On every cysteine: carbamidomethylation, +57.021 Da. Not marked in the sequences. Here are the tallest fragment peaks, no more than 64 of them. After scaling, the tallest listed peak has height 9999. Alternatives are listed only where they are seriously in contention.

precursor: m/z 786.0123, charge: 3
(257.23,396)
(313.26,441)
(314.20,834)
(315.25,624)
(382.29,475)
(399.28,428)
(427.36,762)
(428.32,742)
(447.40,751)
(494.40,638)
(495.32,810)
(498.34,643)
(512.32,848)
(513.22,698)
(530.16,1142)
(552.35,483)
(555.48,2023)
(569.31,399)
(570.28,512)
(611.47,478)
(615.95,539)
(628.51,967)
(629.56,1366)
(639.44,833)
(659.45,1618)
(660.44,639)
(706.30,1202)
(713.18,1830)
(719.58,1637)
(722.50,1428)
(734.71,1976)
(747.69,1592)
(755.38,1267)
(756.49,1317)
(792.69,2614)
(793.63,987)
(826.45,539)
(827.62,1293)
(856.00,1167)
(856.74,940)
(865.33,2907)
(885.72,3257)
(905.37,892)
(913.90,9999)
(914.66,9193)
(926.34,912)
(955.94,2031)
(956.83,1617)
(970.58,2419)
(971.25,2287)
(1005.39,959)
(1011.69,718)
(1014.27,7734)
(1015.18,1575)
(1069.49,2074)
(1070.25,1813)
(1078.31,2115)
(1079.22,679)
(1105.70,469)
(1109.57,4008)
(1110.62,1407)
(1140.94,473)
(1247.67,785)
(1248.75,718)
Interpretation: SNQSLGWGDSSKPVSS(ph)PDWNK
How sure: 0.95
Could also be: -
Formula: C98H147N28O38P
Precursor mass error: -0.8 ppm
Share of listed intensity explained: 47%
Bonds covered: 13 of 20
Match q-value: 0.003
Source protein: Trinucleotide repeat-containing gene 6A protein (TNRC6A, Q8NDV7)
Protein positions: 928-948
Organism: Homo sapiens
Measured neutral mass: 2355.015 Da
Interpreted peaks: y3 447.40, y5 659.45, y6 826.45, y9 1109.57, y9²⁺ 555.48, y12²⁺ 706.30, y14²⁺ 792.69, y15²⁺ 885.72, y16²⁺ 913.90, y17²⁺ 970.58, y18²⁺ 1014.27, y19²⁺ 1078.31, b5 530.16, b12 1247.67, b14²⁺ 722.50, b20²⁺ 1105.70, b3-NH3 313.26, b4-H2O 399.28, b5-H2O 512.32, b6-H2O 569.31, y5 13C 660.44, y9 13C 1110.62, b12 13C 1248.75

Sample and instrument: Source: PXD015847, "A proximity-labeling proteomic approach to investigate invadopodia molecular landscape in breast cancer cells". This sample is of Homo sapiens origin. The sample: strain: MDA-MB-231; material: cells; extract: avidin pulldown of biotinylated proteins. Proteins were subjected to digestion with trypsin. MS instrument: LTQ Orbitrap Velos. Expect fragment mass errors of up to 0.5 m/z.